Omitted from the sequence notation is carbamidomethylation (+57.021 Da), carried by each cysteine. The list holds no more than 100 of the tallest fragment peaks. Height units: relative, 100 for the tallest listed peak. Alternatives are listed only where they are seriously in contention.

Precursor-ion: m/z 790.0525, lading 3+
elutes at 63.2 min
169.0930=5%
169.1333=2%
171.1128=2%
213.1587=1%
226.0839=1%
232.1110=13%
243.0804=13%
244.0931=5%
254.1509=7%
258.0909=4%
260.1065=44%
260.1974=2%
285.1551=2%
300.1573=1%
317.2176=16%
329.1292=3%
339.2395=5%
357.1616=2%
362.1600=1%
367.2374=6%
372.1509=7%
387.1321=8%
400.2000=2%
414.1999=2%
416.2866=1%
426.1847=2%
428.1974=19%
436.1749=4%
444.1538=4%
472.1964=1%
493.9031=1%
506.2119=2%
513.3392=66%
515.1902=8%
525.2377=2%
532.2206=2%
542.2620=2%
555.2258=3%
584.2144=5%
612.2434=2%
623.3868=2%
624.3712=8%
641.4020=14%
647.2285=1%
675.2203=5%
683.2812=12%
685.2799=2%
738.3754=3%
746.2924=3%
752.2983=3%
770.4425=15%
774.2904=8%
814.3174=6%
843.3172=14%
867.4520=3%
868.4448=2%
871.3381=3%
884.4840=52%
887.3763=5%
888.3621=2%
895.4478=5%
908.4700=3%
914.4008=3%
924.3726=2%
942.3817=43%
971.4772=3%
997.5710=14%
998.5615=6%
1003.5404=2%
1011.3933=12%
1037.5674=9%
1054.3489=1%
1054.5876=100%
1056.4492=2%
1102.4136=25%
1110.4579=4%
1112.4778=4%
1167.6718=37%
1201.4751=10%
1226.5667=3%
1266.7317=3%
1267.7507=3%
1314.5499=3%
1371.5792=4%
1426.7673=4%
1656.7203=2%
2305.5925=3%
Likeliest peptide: VCPAPCEGACVLGINEQPVGIK
Conf.: confident
Mods: only the fixed ones
Chemical formula: C100H166N28O32S3
Precursor error: -1.2 ppm
Bonds covered: 18 of 21
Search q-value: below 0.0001
Protein match: Glutamate synthase [NADH] (SMACR_02431, A0A8S8ZNE8)
Position in protein: 1708-1729
Measured neutral mass: 2367.136 Da
Matched peaks: internal LG at 171.11 | internal VL at 213.16 | internal NE-H2O at 226.08 | a2 at 232.11 | internal NE at 244.09 | internal PVG at 254.15 | internal CP at 258.09 | b2 at 260.11 | y2 at 260.20 | internal GIN at 285.16 | y3 at 317.22 | internal CPA at 329.13 | b3 at 357.16 | internal NEQ at 372.15 | internal PCE at 387.13 | a4 at 400.20 | internal GINE at 414.20 | y4 at 416.29 | b4 at 428.20 | internal PCEG at 444.15 | y5 at 513.34 | internal PCEGA at 515.19 | internal PAPCE at 555.23 | internal PAPCEG at 612.24 | y6-NH3 at 624.37 | y6 at 641.40 | internal PCEGAC at 675.22 | b6 at 685.28 | y7 at 770.44 | b7 at 814.32 | y8-NH3 at 867.45 | b8 at 871.34 | y8 at 884.48 | b9-H2O at 924.37 | b9 at 942.38 | y9 at 997.57 | y10-NH3 at 1037.57 | y10 at 1054.59 | b10 at 1102.41 | y11 at 1167.67 | b11 at 1201.48 | y12 at 1266.73 | b12 at 1314.55 | b13 at 1371.58 | y13 at 1426.77

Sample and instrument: The analysed material came from Sordaria macrospora. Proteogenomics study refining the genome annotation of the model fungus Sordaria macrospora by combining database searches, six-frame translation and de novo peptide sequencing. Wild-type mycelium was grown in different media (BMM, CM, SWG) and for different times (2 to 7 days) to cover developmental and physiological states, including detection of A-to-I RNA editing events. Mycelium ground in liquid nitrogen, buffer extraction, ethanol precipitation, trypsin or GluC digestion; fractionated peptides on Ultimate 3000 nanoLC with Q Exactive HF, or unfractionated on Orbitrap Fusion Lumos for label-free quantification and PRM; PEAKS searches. Sample details: strain: R19027 (wild type); genotype: wild type; genome: PRJNA391581; material: mycelium; time: 7 days; medium: BMM liquid medium; method: trypsin digestion, pH 8. enzyme=trypsin.